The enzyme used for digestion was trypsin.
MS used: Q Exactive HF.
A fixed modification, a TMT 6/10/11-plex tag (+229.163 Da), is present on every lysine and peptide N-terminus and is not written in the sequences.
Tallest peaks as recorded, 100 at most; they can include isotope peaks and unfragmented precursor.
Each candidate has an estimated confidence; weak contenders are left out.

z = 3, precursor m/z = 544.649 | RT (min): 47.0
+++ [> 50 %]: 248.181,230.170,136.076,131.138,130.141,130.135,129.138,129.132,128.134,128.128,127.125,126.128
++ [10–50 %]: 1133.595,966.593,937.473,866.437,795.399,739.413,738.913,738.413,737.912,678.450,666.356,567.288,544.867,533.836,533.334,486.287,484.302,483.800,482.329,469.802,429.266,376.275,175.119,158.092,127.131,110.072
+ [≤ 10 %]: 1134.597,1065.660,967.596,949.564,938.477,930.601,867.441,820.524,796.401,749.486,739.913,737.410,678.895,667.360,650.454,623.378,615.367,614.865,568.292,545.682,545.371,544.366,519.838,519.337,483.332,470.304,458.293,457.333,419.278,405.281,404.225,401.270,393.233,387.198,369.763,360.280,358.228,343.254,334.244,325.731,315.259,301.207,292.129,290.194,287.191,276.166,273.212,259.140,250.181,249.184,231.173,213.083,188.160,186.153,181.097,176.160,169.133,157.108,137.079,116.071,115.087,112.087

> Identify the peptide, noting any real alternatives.
LRPVAAEVYQTR, probability 0.99

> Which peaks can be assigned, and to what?
112.087 → imm. R-NH3
126.128 → reporter
127.125 → reporter
127.131 → reporter
128.128 → reporter
128.134 → reporter
129.132 → reporter
129.138 → reporter
130.135 → reporter
130.141 → reporter
131.138 → reporter
136.076 → imm. Y
137.079 → imm. Y M+1
157.108 → y1-H2O
158.092 → y1-NH3
175.119 → y1
230.170 → whole tag
231.173 → whole tag M+1
250.181 → b2++
259.140 → y2-NH3
276.166 → y2
290.194 → b3-NH3++
292.129 → YQ internal
315.259 → a1
343.254 → b1
387.198 → y3-NH3
404.225 → y3
419.278 → b6++
482.329 → b2-NH3
483.332 → b2-NH3 M+1
483.800 → b7++
484.302 → b7++ M+1
533.334 → b8++
533.836 → b8++ M+1
567.288 → y4
568.292 → y4 M+1
614.865 → b9++
615.367 → b9++ M+1
666.356 → y5
667.360 → y5 M+1
678.450 → b4-NH3
678.895 → b10++
749.486 → b5-NH3
795.399 → y6
796.401 → y6 M+1
820.524 → b6-NH3
866.437 → y7
867.441 → y7 M+1
937.473 → y8
938.477 → y8 M+1
949.564 → b7-NH3
966.593 → b7
967.596 → b7 M+1
1065.660 → b8
1133.595 → y10
1134.597 → y10 M+1

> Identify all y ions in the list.
y1, y2, y3, y4, y5, y6, y7, y8 and y10.

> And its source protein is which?
Lactotransferrin (LTF, O77811), residues 80 to 91.